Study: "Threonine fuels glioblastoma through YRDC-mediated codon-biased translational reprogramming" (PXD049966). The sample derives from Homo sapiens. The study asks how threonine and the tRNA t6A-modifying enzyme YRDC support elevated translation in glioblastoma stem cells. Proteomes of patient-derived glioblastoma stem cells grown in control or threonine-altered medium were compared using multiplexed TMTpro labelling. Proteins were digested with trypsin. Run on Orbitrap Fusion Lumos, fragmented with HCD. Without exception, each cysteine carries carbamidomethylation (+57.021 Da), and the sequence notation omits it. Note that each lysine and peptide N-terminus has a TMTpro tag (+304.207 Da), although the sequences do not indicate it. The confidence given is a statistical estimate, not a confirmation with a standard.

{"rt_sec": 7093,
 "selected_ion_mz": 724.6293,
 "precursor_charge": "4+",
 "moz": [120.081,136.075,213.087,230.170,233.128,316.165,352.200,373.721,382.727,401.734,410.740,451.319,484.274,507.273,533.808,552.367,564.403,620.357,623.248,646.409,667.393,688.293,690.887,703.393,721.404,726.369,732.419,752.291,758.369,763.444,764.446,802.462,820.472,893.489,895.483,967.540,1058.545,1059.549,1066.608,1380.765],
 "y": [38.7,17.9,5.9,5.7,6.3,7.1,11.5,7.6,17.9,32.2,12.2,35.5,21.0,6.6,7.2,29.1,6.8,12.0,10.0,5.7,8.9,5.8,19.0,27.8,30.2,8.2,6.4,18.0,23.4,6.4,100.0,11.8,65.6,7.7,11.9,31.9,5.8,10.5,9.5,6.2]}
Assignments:
451.319	y(1) +K
552.367	y(2) +T
667.393	y(3) +D
764.446	y(4) +P
382.727	y(4)²⁺
893.489	y(5) +E
758.369	y(10)²⁺
507.273	b(2) +DS
620.357	b(3) +I
721.404	b(4) +T
820.472	b(5) +V
967.540	b(6) +F
1066.608	b(7) +V
1380.765	b(10) +SNL
373.721	y(4)-H2O²⁺
726.369	y(10)-CH4SO²⁺
703.393	b(4)-H2O
802.462	b(5)-H2O
213.087	internal-PD
623.248	internal-PYSM(+15.99)Q
752.291	internal-PYSM(+15.99)QE
120.081	immonium F
136.075	immonium Y
Proposed sequence: DSITVFVSNLPYSM(+15.99)QEPDTK
Estimated confidence: almost certain
Modified residues: oxidation on M14
Order not shown by the fragments: D1-S2, S8-L10, P11-Q15